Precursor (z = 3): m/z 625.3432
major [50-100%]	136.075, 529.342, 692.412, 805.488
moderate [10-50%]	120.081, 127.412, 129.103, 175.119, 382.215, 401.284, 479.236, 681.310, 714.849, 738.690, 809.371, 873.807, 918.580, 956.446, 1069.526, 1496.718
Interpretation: LTDDHVQFLIYQILR
Probability: 99%
Modified residues: none
Elemental formula: C87H136N22O24
Calculated monoisotopic mass: 1873.0098 Da
Mass error: -1.1 ppm
Protein: Mitogen-activated protein kinase 14 (MAPK14, Q16539)
Observed mass: 1873.008 Da
Residues the ladder does not order: L1-V6
Fragment matches:
120.081 imm. F
136.075 imm. Y
175.119 y1
401.284 y3
529.342 y4
681.310 b6
692.412 y5
805.488 y6
809.371 b7
918.580 y7
956.446 b8
1069.526 b9

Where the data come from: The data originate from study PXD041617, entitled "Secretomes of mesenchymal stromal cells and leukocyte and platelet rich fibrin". The sample derives from Homo sapiens. Sample conditions: material: L-PRF conditioned medium; extract: conditioned medium, 3 kDa ultrafiltration. Protein cleavage by trypsin. The mass spectrometer used was LTQ Orbitrap Elite, with HCD as the fragmentation method.